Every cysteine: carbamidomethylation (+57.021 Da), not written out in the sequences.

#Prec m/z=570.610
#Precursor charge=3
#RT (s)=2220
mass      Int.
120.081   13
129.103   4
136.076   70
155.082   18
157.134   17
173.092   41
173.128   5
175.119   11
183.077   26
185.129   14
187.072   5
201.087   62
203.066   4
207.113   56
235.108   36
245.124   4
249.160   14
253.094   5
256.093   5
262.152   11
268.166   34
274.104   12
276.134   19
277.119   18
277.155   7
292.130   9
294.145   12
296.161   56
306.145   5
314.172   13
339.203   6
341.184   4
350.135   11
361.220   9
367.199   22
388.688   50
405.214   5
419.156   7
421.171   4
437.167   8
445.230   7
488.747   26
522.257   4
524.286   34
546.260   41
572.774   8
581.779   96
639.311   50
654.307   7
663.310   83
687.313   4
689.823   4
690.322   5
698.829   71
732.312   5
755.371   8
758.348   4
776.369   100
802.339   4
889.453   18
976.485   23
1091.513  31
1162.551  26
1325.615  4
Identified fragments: 175.119: y1 +R | 262.152: y2 +S | 361.220: y3 +V | 524.286: y4 +Y | 639.311: y5 +D | 776.369: y6 +H | 388.688: y6 2+ | 889.453: y7 +I | 445.230: y7 2+ | 976.485: y8 +S | 488.747: y8 2+ | 1091.513: y9 +D | 546.260: y9 2+ | 1162.551: y10 +A | 581.779: y10 2+ | 1325.615: y11 +Y | 663.310: y11 2+ | 698.829: y12 2+ +A | 755.371: y13 2+ +I | 201.087: b2 +EA | 314.172: b3 +I | 245.124: y2-NH3 | 572.774: y10-H2O 2+ | 654.307: y11-H2O 2+ | 689.823: y12-H2O 2+ | 690.322: y12-NH3 2+ | 183.077: b2-H2O | 296.161: b3-H2O | 367.199: b4-H2O | 173.092: a2 | 157.134: int(AI-CO) | 185.129: int(AI) | 187.072: int(AD) | 203.066: int(DS) | 207.113: int(AY-CO) | 235.108: int(AY) | 253.094: int(HD) | 256.093: int(ADS-H2O) | 274.104: int(ADS) | 306.145: int(AYA) | 350.135: int(YAD) | 421.171: int(AYAD) | 437.167: int(YADS) | 136.076: immonium Y
Proposed sequence: EAIAYADSIHDYVSR, high
PTMs: none; Formula: C75H112N20O26; Theoretical neutral mass: 1708.8057 Da; Bond coverage: 13 of 14; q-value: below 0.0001; From protein: Bacterioferritin (GPY51_20890, A0A6L9JWA3); Neutral mass: 1708.808 Da

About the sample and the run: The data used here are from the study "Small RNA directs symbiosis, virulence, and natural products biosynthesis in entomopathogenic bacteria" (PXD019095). The sample analysed here came from Photorhabdus laumondii. Enzyme used for proteolysis: trypsin. Data were collected on Q Exactive.